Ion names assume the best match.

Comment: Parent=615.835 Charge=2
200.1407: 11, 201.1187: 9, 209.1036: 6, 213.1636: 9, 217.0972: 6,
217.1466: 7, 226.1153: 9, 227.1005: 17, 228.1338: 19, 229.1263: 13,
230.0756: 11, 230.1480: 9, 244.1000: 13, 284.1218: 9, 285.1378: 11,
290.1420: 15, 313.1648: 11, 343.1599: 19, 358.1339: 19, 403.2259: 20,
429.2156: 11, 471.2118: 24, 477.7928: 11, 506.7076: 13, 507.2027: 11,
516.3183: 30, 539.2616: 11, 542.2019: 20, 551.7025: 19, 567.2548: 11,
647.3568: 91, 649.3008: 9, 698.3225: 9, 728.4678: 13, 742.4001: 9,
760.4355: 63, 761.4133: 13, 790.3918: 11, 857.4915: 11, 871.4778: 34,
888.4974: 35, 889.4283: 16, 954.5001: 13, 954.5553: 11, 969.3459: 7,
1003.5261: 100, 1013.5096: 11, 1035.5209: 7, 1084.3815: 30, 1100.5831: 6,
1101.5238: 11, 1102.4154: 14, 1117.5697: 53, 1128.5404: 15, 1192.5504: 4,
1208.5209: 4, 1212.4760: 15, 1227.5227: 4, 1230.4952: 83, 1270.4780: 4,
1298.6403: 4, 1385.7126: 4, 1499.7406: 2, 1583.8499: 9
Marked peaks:
290.1420,y2
403.2259,y3
516.3183,y4
647.3568,y5
760.4355,y6
888.4974,y7
1003.5261,y8
1117.5697,y9
228.1338,b2
343.1599,b3
471.2118,b4
871.4778,y7-NH3
698.3225,b6-NH3
200.1407,a2
230.0756,ND internal
358.1339,NDQ internal
Ranking:
#1 INDQLMLLDR | 90%
Chemical formula: C52H91N15O17S
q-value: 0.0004
Precursor neutral mass: 1229.655 Da
Order taken from the database: D9-R10

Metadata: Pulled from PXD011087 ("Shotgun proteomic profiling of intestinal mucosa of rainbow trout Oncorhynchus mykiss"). The biological source of the sample is Oncorhynchus mykiss. Recorded for this sample: material: posterior intestinal mucosa; treatment: Yersinia ruckeri biotype 2 (A7959-11) bath exposure; time: 3 days post exposure; extract: FASP tryptic digest. Cleaved with trypsin. Recorded on TripleTOF 5600.